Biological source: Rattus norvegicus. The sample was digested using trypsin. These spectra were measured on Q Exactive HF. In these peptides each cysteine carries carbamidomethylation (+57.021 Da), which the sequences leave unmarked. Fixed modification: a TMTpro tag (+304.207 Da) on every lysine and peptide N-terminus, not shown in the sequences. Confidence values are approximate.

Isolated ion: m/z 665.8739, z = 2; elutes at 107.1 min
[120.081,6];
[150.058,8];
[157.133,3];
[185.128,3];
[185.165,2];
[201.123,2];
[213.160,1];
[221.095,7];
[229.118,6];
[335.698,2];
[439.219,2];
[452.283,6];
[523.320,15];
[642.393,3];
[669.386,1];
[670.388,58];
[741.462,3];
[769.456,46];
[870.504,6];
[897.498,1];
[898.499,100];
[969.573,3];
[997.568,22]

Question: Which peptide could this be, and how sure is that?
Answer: {"FAFVEVIAM": "99%"}

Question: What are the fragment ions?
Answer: 120.081: imm(F) | 150.058: y1 | 157.133: int. IA-CO | 185.128: int. IA | 185.165: int. VI-CO | 201.123: int. VE-CO | 213.160: int. VI | 221.095: y2 | 229.118: int. VE | 452.283: b1 | 523.320: b2 | 642.393: a3 | 670.388: b3 | 741.462: a4 | 769.456: b4 | 870.504: a5 | 898.499: b5 | 969.573: a6 | 997.568: b6